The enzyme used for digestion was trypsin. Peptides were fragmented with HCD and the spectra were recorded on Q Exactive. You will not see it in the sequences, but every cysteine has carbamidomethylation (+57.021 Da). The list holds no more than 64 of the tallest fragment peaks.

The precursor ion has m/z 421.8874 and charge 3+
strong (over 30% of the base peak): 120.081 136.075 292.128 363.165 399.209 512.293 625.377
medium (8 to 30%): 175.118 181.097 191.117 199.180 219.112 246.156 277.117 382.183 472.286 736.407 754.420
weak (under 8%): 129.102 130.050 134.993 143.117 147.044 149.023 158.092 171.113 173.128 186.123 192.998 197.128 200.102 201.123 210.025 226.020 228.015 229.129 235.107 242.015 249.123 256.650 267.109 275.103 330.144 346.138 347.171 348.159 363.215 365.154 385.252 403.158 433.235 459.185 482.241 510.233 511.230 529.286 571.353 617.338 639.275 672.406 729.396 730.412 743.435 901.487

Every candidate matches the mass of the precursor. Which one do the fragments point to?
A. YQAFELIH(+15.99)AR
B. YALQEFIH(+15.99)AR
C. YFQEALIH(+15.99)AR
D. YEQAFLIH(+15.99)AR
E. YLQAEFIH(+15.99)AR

It is A, YQAFELIH(+15.99)AR. Matching the b and y ions to the spectrum gives 12 for A, 6 for B, 7 for C, 7 for D and 5 for E.

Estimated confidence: 90%
Marked peaks: 175.12 y1, 246.16 y2, 399.21 y3, 512.29 y4, 256.65 y4 2+, 625.38 y5, 754.42 y6, 901.49 y7, 292.13 b2, 363.17 b3, 510.23 b4, 639.28 b5, 158.09 y1-NH3, 229.13 y2-NH3, 382.18 y3-NH3, 736.41 y6-H2O, 275.10 b2-NH3, 346.14 b3-NH3, 482.24 a4, 191.12 int AF-CO, 200.10 int QA, 219.11 int AF, 249.12 int FE-CO, 277.12 int FE, 347.17 int QAF, 120.08 Imm-F, 136.08 Imm-Y